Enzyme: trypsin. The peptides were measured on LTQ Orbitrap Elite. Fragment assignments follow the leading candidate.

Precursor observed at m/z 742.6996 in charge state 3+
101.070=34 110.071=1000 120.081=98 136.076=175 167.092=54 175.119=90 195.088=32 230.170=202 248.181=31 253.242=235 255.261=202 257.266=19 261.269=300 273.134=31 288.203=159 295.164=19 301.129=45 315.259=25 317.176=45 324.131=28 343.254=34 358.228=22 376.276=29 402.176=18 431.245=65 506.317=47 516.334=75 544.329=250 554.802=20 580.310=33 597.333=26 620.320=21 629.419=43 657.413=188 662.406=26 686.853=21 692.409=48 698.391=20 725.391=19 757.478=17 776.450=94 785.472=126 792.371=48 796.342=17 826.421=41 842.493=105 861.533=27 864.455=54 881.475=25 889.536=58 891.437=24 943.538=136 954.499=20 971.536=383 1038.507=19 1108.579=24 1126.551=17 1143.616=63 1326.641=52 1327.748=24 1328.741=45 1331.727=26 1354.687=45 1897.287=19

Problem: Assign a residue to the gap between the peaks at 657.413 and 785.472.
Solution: Delta = 128.059; match: glutamine (Q) (residue mass 128.059).

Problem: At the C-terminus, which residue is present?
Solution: The residue is leucine or isoleucine (L/I).

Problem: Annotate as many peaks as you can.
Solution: 295.164 (y2); 431.245 (b3); 544.329 (b4); 657.413 (b5); 785.472 (b6); 842.493 (b7); 971.536 (b8); 554.802 (b9^2+); 686.853 (b11^2+); 1354.687 (b11-18); 516.334 (a4); 629.419 (a5); 757.478 (a6); 943.538 (a8); 167.092 (internal-GH-28); 195.088 (internal-GH); 273.134 (internal-HY-28); 301.129 (internal-HY); 324.131 (internal-GEH); 402.176 (internal-HYT); 101.070 (Q immonium); 110.071 (H immonium); 120.081 (F immonium); 136.076 (Y immonium); 230.170 (intact tag)

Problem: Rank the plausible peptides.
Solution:
  [+229.1629]-GSGLLQGEHYTMFSGHYI: 99%

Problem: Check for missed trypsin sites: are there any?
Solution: Missed sites: 0.

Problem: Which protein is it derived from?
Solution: Putative C1q domain containing protein MgC1q11 (MgC1q11, F0V448), residues 162 to 179.

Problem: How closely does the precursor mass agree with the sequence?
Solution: The calculated value is m/z 742.6999, and the resulting error is -0.4 ppm.

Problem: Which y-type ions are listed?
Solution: y2.